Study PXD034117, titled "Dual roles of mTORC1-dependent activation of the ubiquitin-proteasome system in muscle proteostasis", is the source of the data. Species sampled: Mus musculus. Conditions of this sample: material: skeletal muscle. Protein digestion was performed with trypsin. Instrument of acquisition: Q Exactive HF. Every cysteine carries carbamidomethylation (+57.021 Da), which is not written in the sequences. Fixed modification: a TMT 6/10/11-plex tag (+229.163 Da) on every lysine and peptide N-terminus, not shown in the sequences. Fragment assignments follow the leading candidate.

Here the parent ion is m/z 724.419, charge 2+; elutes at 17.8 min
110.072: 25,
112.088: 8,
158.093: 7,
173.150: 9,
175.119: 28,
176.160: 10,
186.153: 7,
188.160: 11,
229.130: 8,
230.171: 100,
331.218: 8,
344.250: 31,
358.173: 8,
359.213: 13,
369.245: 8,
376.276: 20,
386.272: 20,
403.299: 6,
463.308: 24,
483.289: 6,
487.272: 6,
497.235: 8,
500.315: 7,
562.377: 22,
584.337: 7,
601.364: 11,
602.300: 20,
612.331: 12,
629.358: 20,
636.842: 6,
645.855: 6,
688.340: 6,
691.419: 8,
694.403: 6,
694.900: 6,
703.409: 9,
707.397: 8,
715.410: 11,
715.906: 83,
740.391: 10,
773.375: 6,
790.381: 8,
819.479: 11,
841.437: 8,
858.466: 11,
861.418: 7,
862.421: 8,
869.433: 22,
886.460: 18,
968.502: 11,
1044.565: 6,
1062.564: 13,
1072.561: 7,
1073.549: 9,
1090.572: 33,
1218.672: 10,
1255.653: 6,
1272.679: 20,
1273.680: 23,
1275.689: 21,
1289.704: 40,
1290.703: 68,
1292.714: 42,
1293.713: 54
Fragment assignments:
376.276  y1
463.308  y2
562.377  y3
691.419  y4
819.479  y5
1062.564  y7
386.272  b1
500.315  b2
629.358  b3
886.460  b5
1072.561  b7
483.289  b2-17
612.331  b3-17
740.391  b4-17
869.433  b5-17
968.502  b6-17
601.364  a3
858.466  a5
1044.565  a7
715.410  precursor-18(2+)
715.906  precursor-17(2+)
112.088  imm R-17
230.171  whole tag
Hits: {"RNEQEVSK": "confident"}
Elemental formula: C55[13C]8H108N16[15N]2O20; Calculated monoisotopic mass: 1446.8196 Da; Precursor neutral mass: 1446.823 Da